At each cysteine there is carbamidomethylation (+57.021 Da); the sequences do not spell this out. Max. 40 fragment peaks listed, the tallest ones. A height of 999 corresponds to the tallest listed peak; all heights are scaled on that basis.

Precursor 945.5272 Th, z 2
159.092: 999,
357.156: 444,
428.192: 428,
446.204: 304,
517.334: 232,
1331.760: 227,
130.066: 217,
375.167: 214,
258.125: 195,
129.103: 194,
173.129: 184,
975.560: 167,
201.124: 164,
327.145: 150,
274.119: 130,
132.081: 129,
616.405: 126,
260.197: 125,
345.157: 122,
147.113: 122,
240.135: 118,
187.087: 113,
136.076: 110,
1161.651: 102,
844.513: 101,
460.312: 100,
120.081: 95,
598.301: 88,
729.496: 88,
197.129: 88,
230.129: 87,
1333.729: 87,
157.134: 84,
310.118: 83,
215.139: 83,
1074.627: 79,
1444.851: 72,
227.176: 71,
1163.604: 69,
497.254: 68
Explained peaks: {"129.103": "y1-18", "147.113": "y1", "159.092": "immonium W", "173.129": "internal LS-28", "201.124": "internal LS", "227.176": "internal IL", "230.129": "internal WA-28", "258.125": "internal WA", "260.197": "y2", "274.119": "internal SW", "327.145": "internal SWA-18", "345.157": "internal SWA", "357.156": "b3-18", "375.167": "b3", "428.192": "b4-18", "446.204": "b4", "460.312": "y4", "517.334": "y5", "598.301": "b6-18", "616.405": "y6", "729.496": "y7", "844.513": "y8", "975.560": "y9", "1074.627": "y10", "1161.651": "y11", "1331.760": "y13", "1444.851": "y14"}
Top hit: TSWAIGLSVMDLVGSILK, firm, 99%
PTMs: none
Calculated monoisotopic mass: 1889.0332 Da
Precursor mass error: +3.5 ppm
Protein's organism: Homo sapiens
Observed mass: 1889.040 Da
Order not shown by the fragments: T1-W3, G6-L7, S15-I16

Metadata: Organism: Homo sapiens. Dissociation method: HCD.